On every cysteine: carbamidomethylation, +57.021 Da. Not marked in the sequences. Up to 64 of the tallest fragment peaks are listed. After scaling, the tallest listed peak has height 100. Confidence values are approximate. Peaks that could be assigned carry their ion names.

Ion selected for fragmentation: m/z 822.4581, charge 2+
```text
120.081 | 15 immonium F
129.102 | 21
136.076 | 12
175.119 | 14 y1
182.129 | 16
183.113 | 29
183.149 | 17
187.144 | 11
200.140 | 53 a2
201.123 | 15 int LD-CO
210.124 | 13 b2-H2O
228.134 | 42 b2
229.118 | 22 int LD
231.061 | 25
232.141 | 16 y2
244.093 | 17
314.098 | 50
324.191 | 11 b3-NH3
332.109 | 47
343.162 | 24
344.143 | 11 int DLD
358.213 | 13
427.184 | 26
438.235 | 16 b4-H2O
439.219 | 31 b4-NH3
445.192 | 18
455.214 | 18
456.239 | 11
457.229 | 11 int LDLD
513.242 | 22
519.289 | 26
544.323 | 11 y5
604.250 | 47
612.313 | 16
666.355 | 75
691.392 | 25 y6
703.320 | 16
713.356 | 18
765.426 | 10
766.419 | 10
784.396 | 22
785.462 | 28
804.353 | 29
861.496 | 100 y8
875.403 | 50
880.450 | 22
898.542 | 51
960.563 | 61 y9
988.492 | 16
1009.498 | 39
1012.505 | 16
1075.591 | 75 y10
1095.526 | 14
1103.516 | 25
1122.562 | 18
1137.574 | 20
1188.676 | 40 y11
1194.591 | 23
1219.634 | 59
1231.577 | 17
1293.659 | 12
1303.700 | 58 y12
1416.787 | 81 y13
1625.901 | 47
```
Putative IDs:
- QVLDLDVGLFQLAGR (99%)
PTMs: none
Formula: C74H122N20O22
Cleavages seen: 10 of 14
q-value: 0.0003
Protein: NAD-capped RNA hydrolase NudC (nudC, A0A2T4Y632)
Location: 70-84
Species: Enterobacter cloacae
Measured neutral mass: 1642.902 Da

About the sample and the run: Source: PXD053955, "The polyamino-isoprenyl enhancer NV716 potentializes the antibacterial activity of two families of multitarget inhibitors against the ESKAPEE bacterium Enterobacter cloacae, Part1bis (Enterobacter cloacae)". Sampled organism(s): Enterobacter cloacae. Sample conditions: strain: ATCC 23355; material: cell lysate; extract: streptavidin enrichment of click-labelled proteins. Protease: trypsin. Data acquired on Q Exactive Plus. The peak lists were processed by MaxQuant, which moves fragments of known charge to their 1+ m/z.